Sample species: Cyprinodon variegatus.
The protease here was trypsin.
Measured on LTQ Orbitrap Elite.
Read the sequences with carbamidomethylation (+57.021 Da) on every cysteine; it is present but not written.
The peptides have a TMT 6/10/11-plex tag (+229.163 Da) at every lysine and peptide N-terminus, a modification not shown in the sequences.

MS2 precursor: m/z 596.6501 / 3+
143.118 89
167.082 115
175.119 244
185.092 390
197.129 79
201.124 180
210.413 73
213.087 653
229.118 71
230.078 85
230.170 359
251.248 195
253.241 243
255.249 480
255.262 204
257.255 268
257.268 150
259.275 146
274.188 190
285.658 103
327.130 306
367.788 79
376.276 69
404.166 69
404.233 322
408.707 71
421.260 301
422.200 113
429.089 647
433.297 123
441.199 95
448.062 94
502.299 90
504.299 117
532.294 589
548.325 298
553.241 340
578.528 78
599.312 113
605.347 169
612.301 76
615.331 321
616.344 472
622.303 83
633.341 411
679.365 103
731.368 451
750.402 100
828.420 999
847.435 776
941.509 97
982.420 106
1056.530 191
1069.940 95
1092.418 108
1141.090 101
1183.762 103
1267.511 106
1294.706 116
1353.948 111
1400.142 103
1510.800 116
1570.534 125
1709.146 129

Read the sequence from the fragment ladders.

Precursor: m/z 596.6501; charge: 3+; neutral mass: 1786.928 Da.

y series (read from the C-terminus; start 19.018, water plus a proton):
y1 175.119: +156.101 = R
y2 274.188: +99.069 = V
y4 502.299: +228.111 = a gap (could be D + L/I, or E + V, or M + P, in either order)
y5 616.344: +114.045 = N
y6 731.368: +115.024 = D
y7 828.420: +97.052 = P
y8 941.509: +113.089 = L/I
y9 1056.530: +115.021 = D
MH+ - last y ion: 731.41 = unidentified residues

With a proton (1.007) as the starting point, the b ladder from the N-terminus reads:
b2 404.233: +403.226 = maybe S + S, after taking off the terminal +229.16
b3 532.294: +128.061 = Q
b4 633.341: +101.047 = T
b6 847.435: +214.094 = a gap (could be D + V, in either order)

b 633.341 plus y 1056.530 differs from the neutral mass plus two protons by 99.07 = V

So far the sequence reads [gap 403.226]QTVDLPDN[gap 228.111]VR, with masses in place of the unread parts. Read L as L or I.

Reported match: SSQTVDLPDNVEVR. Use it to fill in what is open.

- [+229.1629]-SS: calculated 403.227, observed 403.226
- VE: calculated 228.111, observed 228.111
The peptide's calculated mass is 1786.926 Da.

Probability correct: 0.99
Ion assignments: y1 175.12; intact tag 230.17; y2 274.19; PDN internal 327.13; b2 404.23; DLPD internal 441.20; y4 502.30; a3 504.30; b3 532.29; y5-NH3 599.31; a4 605.35; b4-H2O 615.33; y5 616.34; b4 633.34; y6 731.37; y7 828.42; b6 847.44; y8 941.51; y9 1056.53